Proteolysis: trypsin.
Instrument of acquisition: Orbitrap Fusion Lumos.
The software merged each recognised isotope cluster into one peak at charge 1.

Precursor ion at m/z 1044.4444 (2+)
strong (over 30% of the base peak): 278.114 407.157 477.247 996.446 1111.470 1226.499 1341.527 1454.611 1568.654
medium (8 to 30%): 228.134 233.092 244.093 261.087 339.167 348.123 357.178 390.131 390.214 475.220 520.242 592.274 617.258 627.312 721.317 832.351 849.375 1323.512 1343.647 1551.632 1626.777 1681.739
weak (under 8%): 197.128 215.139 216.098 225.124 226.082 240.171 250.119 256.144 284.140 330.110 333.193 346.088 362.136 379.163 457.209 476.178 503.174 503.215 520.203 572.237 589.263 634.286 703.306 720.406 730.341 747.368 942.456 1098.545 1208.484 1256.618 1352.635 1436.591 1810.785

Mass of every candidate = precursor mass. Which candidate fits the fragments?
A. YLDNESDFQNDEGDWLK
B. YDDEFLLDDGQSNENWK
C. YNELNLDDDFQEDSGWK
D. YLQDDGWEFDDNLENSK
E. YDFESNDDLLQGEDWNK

C fits best.

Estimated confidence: firm, 99%
Fragment assignments: y11 at 1341.53, b2 at 278.11, b3 at 407.16, y13 at 1568.65, y12 at 1454.61, y10 at 1226.50, y4 at 477.25, y8 at 996.45, y9 at 1111.47, y6 at 721.32, y5 at 592.27, y14 at 1681.74, b2-NH3 at 261.09, b3-NH3 at 390.13, y7 at 849.38, int NEL at 357.18, int NE at 244.09, y11-H2O at 1323.51, y13-NH3 at 1551.63, y3 at 390.21, int NEL-H2O at 339.17, y7-NH3 at 832.35, b5-NH3 at 617.26, int LN at 228.13, b4 at 520.24, y2 at 333.19, a2 at 250.12, y15 at 1810.79, y12-H2O at 1436.59, b4-NH3 at 503.22, y10-H2O at 1208.48, y6-H2O at 703.31, int NE-H2O at 226.08, int DDD at 346.09, a3 at 379.16, b5 at 634.29, int DFQE at 520.20, int NE-CO at 216.10, b6 at 747.37, b6-NH3 at 730.34